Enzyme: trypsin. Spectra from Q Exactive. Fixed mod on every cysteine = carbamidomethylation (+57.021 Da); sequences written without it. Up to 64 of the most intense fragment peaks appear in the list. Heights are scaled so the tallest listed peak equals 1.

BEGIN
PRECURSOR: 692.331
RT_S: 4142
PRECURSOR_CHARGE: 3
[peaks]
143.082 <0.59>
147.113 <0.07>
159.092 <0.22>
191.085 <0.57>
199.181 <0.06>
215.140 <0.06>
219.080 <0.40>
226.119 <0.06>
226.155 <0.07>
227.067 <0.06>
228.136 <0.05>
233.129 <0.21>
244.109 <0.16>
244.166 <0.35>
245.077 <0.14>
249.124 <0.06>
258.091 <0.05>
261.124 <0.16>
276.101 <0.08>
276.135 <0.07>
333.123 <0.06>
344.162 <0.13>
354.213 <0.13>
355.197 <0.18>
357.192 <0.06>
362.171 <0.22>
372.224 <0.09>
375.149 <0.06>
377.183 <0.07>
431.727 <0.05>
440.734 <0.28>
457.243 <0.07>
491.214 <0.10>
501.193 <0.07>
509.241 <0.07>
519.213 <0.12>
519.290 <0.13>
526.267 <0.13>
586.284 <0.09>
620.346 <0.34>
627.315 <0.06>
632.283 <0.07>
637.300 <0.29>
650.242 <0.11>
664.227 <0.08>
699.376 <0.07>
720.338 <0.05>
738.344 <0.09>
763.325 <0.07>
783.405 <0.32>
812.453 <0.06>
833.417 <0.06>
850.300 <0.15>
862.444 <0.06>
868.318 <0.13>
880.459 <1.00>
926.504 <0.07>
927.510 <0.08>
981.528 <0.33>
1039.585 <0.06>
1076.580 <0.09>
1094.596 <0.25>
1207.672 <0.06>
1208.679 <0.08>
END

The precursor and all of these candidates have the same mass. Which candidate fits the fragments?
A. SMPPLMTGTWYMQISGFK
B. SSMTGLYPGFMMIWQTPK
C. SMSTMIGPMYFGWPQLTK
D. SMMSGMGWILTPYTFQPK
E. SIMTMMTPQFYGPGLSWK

Answer: D (SMMSGMGWILTPYTFQPK). b and y ions that find a matching peak: 3 for A, 2 for B, 2 for C, 12 for D and 1 for E.

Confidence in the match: 99%
Matched peaks:
- y1, 147.113
- y2, 244.166
- y3, 372.224
- y4, 519.290
- y5, 620.346
- y6, 783.405
- y7, 880.459
- y7++, 440.734
- y9, 1094.596
- y10, 1207.672
- b2, 219.080
- b8, 868.318
- y2-H2O, 226.155
- y3-H2O, 354.213
- y3-NH3, 355.197
- y7-H2O, 862.444
- y7-H2O++, 431.727
- y9-H2O, 1076.580
- b7-H2O, 664.227
- b8-H2O, 850.300
- a2, 191.085
- internal-LT, 215.140
- internal-QP, 226.119
- internal-PY-CO, 233.129
- internal-GW, 244.109
- internal-TF, 249.124
- internal-MSG-H2O, 258.091
- internal-PY, 261.124
- internal-MSG, 276.101
- internal-FQ, 276.135
- internal-SGMG, 333.123
- internal-TPY-H2O, 344.162
- internal-GWI, 357.192
- internal-TPY, 362.171
- internal-MGW, 375.149
- internal-TFQ, 377.183
- internal-PYTF, 509.241
- internal-PYTFQ, 637.300
- W immonium, 159.092
- y10 iso1, 1208.679